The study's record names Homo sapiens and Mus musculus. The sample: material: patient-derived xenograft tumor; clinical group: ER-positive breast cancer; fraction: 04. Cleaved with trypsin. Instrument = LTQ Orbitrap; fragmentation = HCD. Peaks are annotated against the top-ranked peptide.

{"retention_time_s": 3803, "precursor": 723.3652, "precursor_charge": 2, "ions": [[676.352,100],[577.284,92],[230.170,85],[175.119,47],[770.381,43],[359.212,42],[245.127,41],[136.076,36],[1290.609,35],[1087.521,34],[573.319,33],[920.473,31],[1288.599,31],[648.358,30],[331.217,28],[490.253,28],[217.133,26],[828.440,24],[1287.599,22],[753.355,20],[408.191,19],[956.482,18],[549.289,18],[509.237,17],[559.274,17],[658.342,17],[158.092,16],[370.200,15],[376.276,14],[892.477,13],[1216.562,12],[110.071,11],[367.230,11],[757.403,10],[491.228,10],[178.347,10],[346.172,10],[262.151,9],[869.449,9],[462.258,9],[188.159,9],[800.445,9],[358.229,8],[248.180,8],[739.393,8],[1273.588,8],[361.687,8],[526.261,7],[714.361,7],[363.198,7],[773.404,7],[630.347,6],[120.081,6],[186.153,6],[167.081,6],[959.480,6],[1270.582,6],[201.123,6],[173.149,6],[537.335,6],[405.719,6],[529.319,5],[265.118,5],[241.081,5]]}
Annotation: imm F 120.081, imm Y 136.076, y1-NH3 158.092, y1 175.119, PF-CO internal 217.133, tag ion 230.170, PF internal 245.127, y2 262.151, YT internal 265.118, a1 331.217, y3-NH3 346.172, b1 359.212, y3 363.198, PFY internal 408.191, a2 462.258, b2 490.253, y4-NH3 509.237, y4 526.261, a3 549.289, b3-H2O 559.274, b3 577.284, a4 648.358, b4-H2O 658.342, b4 676.352, precursor-H2O(2+) 714.361, y6-NH3 753.355, y6 770.381, b5 773.404, y7 869.449, a6 892.477, b6 920.473, y8 956.482, y9 1087.521
Peptide: [TMT6plex]-EMSVPFYTSR
Match probability: 99%
Modified residues: a TMT 6/10/11-plex tag on the N-terminus
Mass error: -4.5 ppm
Bonds covered: 9 of 9
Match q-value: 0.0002
Residues whose order the peaks leave open: none